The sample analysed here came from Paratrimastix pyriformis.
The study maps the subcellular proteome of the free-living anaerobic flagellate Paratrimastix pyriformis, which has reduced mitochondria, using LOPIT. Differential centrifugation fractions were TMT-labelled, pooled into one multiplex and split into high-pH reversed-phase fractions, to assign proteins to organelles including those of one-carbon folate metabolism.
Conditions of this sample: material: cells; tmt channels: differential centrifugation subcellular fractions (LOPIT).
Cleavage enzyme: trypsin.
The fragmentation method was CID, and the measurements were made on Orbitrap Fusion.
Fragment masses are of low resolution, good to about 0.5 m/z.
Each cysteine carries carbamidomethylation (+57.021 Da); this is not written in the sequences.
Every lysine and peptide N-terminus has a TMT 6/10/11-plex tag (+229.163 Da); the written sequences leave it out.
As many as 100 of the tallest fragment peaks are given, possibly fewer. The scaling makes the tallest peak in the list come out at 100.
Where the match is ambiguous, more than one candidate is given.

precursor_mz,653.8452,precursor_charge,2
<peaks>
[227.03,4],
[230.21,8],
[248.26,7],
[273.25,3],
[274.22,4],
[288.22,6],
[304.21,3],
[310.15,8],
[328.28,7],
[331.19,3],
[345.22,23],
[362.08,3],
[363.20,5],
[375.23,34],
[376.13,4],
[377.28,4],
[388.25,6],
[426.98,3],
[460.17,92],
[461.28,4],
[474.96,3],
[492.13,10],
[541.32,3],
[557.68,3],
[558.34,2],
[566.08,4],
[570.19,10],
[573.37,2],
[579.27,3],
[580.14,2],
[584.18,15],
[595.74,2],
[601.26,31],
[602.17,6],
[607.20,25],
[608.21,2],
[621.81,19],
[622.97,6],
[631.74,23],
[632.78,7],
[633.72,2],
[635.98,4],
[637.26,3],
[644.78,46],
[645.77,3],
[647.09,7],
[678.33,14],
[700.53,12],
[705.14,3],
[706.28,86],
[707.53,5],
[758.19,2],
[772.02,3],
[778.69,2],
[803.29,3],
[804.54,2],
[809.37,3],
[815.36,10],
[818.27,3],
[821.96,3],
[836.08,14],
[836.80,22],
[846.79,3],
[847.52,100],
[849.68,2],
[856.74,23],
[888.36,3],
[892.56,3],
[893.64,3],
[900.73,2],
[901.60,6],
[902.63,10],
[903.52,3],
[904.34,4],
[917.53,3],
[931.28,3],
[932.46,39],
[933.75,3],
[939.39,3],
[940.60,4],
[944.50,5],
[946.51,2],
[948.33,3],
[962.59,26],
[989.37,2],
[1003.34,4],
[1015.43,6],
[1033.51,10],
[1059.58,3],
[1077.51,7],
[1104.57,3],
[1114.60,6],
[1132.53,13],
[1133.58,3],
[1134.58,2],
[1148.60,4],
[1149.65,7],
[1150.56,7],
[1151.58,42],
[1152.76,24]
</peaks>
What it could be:
1. DDFVPQ(deam)TVR: 98%
Monoisotopic mass: 1305.6768 Da | Explained intensity: 58% | Backbone bonds with an ion: 8 of 8 | From protein: Beta-alanine synthase (PAPYR_7641, A0ABQ8UCJ0) | Taxon: Paratrimastix pyriformis | Measured neutral mass: 1305.676 Da | Residues whose order the peaks leave open: none
What each peak is:
y7 847.52
b2 460.17
b4 706.28
prec-H2O^2+ 644.78
b6 932.46
y3 375.23
y5 601.26
y8 962.59
b3 607.20
b1 345.22
y5-NH3 584.18
a4 678.33
b8 1132.53
y6 700.53
b7 1033.51
b8-H2O 1114.60
b7-H2O 1015.43
y5 13C 602.17
y8-H2O 944.50
b2 13C 461.28
y3 13C 376.13
y2 274.22
b5 803.29
a3 579.27
b8 13C 1133.58
b3 13C 608.21